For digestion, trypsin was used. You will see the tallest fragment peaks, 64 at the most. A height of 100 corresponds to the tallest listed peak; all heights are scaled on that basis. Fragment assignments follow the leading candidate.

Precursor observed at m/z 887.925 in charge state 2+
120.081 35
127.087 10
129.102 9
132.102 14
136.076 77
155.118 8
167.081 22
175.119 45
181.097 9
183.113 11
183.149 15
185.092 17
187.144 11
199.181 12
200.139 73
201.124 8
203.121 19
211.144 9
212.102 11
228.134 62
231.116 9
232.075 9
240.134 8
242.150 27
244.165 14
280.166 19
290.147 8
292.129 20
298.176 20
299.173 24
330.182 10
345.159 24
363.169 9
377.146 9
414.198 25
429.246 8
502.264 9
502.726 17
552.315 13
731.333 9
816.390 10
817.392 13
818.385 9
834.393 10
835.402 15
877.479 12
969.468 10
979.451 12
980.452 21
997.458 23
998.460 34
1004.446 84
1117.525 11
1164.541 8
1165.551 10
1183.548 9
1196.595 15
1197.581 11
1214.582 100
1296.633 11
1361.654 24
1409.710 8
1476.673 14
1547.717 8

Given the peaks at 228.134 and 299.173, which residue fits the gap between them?
The step is 71.039; alanine (A) has residue mass 71.037 and matches it.

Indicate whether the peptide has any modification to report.
No reportable modification.

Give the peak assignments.
y11 = 1214.582; y9 = 1004.446; a2 = 200.139; b2 = 228.134; y1 = 175.119; imm(F) = 120.081; b4 = 414.198; y12 = 1361.654; b3 = 299.173; y9++ = 502.726; internal-PL-CO = 183.149; y13 = 1476.673; y10 = 1117.525; internal-PL = 211.144; y14 = 1547.717; y2 = 290.147

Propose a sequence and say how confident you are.
1. NLADFPLPGAMTQEDR - 99%

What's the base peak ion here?
The signal at m/z 1214.582 is annotated y11: the last 11 residues (PLPGAMTQEDR), charge 1+.

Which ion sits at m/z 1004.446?
The ion y9 gives the peak at m/z 1004.446; it corresponds to the last 9 residues (PGAMTQEDR), charge 1+.